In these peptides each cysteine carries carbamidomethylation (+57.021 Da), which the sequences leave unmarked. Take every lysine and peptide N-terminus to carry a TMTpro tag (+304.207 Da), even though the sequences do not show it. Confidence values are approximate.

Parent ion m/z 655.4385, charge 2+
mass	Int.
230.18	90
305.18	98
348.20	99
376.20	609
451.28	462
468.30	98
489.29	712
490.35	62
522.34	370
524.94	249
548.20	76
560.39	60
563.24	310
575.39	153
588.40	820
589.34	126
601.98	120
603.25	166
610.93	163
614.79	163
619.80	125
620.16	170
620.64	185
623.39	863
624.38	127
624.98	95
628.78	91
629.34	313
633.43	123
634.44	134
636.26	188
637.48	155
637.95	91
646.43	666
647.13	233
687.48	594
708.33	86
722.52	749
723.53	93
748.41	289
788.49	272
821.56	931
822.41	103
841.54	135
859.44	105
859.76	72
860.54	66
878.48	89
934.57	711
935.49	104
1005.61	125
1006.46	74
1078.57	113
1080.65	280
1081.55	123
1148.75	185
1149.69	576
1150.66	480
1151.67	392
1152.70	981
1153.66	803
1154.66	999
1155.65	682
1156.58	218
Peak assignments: y1 at 451.28, y2 at 522.34, y3 at 623.39, y4 at 722.52, y5 at 821.56, y6 at 934.57, b1 at 376.20, b2 at 489.29, b3 at 588.40, b4 at 687.48, b5 at 788.49, b6 at 859.44, b6-H2O at 841.54, a1 at 348.20, a3 at 560.39, parent-H2O^2 at 646.43, b2+i at 490.35, b3+i at 589.34, y3+i at 624.38, y4+i at 723.53, y5+i at 822.41, y6+i at 935.49
Best hit: AIVVTAK
Confidence in the match: near certain
Alternative assignments: none in contention
Modifications: only the fixed ones
Formula: C48[13C]14H110N10[15N]4O15
Monoisotopic mass: 1308.8626 Da
Error: -0.1 ppm
Matched intensity: 46%
Cleavages seen: 6 of 6
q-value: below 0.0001
Stretches of unproven order: none

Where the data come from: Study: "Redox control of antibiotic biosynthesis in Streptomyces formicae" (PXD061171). Sample species: Streptomyces formicae. The protease here was trypsin. The instrument in this experiment was Orbitrap Eclipse; ions were fragmented by CID. MS2 resolution: low (0.5 m/z tolerance).